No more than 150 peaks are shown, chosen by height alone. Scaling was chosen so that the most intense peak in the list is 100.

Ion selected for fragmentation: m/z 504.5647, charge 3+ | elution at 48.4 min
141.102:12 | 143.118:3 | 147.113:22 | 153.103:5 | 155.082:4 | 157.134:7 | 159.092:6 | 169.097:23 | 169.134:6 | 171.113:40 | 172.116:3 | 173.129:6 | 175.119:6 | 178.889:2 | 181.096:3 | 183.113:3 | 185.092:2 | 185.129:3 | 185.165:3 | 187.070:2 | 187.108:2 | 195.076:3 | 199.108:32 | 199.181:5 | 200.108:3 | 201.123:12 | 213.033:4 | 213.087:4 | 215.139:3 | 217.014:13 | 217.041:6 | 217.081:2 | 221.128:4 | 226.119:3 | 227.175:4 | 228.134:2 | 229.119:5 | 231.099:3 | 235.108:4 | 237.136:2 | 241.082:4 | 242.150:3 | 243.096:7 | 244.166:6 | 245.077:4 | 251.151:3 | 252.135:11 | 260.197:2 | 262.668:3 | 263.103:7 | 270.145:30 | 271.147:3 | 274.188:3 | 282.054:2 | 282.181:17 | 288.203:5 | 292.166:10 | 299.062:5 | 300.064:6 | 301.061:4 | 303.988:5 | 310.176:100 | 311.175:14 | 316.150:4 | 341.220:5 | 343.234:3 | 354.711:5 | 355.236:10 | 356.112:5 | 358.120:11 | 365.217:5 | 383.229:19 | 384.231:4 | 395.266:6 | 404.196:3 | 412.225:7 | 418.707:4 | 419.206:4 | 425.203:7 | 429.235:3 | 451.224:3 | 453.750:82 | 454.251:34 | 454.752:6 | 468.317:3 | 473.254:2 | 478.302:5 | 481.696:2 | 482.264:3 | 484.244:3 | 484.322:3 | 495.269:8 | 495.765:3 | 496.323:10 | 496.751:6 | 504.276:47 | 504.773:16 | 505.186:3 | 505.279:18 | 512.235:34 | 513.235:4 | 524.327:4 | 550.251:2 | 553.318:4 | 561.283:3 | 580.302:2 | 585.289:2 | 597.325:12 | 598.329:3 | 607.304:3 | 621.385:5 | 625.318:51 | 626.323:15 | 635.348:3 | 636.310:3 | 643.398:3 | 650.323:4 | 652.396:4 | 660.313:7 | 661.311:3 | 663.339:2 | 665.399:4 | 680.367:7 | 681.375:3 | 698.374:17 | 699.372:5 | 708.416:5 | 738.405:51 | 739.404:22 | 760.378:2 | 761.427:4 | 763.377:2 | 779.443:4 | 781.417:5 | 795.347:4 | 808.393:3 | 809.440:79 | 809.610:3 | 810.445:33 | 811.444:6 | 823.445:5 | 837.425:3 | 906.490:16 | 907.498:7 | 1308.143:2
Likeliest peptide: EEDEWDSPHIVR 90%
Molecular formula: C65H94N18O24; Explained intensity: 5%; Bond coverage: 6 of 11; From protein: procollagen-proline 4-dioxygenase (P4HA2, F1MJQ4); Measured neutral mass: 1510.672 Da
What each peak is:
mz,ion
175.119,y1
274.188,y2
524.327,y4
262.668,y4++
621.385,y5
708.416,y6
354.711,y6++
823.445,y7
412.225,y7++
496.751,y8-NH3++
241.082,b2-H2O
356.112,b3-H2O
231.099,a2
159.092,imm(W)
Likely also present: TPALISDYK (2+, m/z 504.27): y1 147.113, b2 199.108, b3 270.145, y2 310.176, b4 383.229, y3 425.203, y4 512.235, y5 625.318, b7 698.374, y6 738.405, y7 809.440, y8 906.490

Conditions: Species of origin: Bos taurus. Protease used: trypsin. Fragmentation by HCD; spectra measured on Q Exactive.